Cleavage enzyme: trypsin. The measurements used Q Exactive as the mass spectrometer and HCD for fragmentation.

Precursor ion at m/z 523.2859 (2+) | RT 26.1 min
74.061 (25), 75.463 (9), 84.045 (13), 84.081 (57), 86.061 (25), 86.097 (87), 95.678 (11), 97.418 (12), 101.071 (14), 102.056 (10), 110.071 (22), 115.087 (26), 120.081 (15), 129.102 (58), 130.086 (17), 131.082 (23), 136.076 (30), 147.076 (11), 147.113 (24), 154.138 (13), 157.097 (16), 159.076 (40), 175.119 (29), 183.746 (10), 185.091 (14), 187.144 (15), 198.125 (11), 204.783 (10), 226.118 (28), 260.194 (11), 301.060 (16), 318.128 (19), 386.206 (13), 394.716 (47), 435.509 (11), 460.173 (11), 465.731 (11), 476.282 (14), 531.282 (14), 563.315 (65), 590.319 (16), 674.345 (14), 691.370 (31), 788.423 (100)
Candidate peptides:
1) TGVPQSTLSR, 0.99
Modifications: none; Molecular formula: C43H76N14O16; Precursor error: +0.8 ppm; Explained intensity: 59%; Cleavages seen: 6 of 9; Neutral mass: 1044.557 Da; Order not fixed by the main ion series: T1-G2, T7-S9
Fragment ions:
74.061 a1
84.045 imm Q-NH3
86.097 imm L/I
101.071 imm Q
129.102 int. GV-CO
131.082 a2
157.097 int. GV
159.076 b2
175.119 y1
198.125 int. PQ-CO
226.118 int. PQ
386.206 y7-NH3++
394.716 y7++
476.282 y4
563.315 y5
674.345 y6-NH3
691.370 y6
788.423 y7